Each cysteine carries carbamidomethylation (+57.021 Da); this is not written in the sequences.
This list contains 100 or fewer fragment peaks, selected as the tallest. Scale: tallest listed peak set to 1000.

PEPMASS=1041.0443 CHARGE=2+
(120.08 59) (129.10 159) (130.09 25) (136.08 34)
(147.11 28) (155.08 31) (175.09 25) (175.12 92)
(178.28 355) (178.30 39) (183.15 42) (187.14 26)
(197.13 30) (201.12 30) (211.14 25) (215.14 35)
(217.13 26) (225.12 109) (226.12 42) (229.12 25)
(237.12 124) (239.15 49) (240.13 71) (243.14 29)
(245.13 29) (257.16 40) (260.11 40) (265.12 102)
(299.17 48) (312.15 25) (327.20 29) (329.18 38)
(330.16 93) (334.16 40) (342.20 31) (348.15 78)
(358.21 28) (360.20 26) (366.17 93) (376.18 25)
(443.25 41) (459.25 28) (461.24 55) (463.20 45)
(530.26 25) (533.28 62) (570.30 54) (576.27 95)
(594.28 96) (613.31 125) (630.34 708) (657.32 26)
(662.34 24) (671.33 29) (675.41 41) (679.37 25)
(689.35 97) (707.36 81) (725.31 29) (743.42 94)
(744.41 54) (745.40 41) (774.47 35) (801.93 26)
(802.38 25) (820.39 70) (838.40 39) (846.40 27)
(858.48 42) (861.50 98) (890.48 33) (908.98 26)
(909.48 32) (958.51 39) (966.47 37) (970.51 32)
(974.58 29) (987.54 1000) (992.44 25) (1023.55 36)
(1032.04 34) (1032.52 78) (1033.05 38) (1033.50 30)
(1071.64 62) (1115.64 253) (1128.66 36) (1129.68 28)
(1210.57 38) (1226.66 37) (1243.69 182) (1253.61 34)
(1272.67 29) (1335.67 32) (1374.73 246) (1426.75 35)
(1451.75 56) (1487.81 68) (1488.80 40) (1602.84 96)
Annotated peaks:
mz,ion
175.12,y1
533.28,y4
630.34,y5
743.42,y6
890.48,y7
987.54,y8
1115.64,y9
1243.69,y10
1374.73,y11
1487.81,y12
744.41,y12++
1602.84,y13
858.48,y14++
265.12,b2
366.17,b3
594.28,b5
707.36,b6
838.40,b7
1451.75,b12
613.31,y5-NH3
970.51,y8-NH3
1226.66,y10-NH3
348.15,b3-H2O
461.24,b4-H2O
576.27,b5-H2O
689.35,b6-H2O
820.39,b7-H2O
237.12,a2
679.37,a6
1032.04,p-H2O++
183.15,internal-LP-CO
187.14,internal-TL-CO
197.13,internal-TL-H2O
201.12,internal-LD-CO
211.14,internal-LP
215.14,internal-TL
217.13,internal-PF-CO
229.12,internal-LD
245.13,internal-PF
257.16,internal-QK
260.11,internal-MQ
312.15,internal-TLD-H2O
330.16,internal-TLD
342.20,internal-LDL
358.21,internal-PFL
443.25,internal-TLDL
120.08,imm F
136.08,imm Y
Candidates, best first:
1) TYTLDLMQKPFLPPNFR [99%]
Precursor error: -3.6 ppm
Backbone bonds with an ion: 13 of 16
From protein: Disintegrin and metalloproteinase domain-containing protein 2 (Adam2, Q60718)
Position in protein: 61-77

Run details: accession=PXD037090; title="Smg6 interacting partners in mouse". The material is from Mus musculus. The study asks how the NMD endonuclease SMG6 acts in male germ cells and whether it links to the chromatoid body and the piRNA pathway. Testis lysates from adult mice were immunoprecipitated with anti-SMG6, anti-SMG7 or rabbit IgG control, and the bound proteins were identified by mass spectrometry. Digestion protease: trypsin. Recorded with HCD fragmentation (instrument: LTQ Orbitrap Elite).